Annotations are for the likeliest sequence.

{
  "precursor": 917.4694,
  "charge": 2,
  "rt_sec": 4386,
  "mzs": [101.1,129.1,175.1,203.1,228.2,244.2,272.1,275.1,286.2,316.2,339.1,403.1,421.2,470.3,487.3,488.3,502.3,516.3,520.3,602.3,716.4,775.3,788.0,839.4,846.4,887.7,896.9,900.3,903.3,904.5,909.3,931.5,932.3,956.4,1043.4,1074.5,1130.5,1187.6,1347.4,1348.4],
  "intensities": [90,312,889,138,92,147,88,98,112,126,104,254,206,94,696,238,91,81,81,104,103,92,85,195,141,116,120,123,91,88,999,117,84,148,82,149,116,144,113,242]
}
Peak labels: {"175.1": "y1 or a2", "203.1": "b2", "286.2": "y2-NH3", "316.2": "b3", "470.3": "y4-NH3", "487.3": "y4", "488.3": "y4 isotope", "602.3": "y5", "903.3": "b8", "909.3": "p-NH3++", "931.5": "y8", "932.3": "y8 isotope"}
Call: AMLANMRDELSDALKR
How sure: almost certain
Close rivals: none in contention
Modifications: none
Chemical formula: C75H132N24O25S2
Cleavages seen: 5 of 15
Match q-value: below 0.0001
Observed mass: 1832.924 Da
Residues whose order the peaks leave open: A1-M2, A4-D8, E9-S11, A13-R16

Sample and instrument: Organism(s): Salmonella phage SPN3US. The sample: material: cells; medium: M9CA medium with glucose. Digested with trypsin. The instrument in this experiment was Orbitrap Fusion Lumos. Low-resolution MS/MS; allow 0.5 m/z on fragment masses.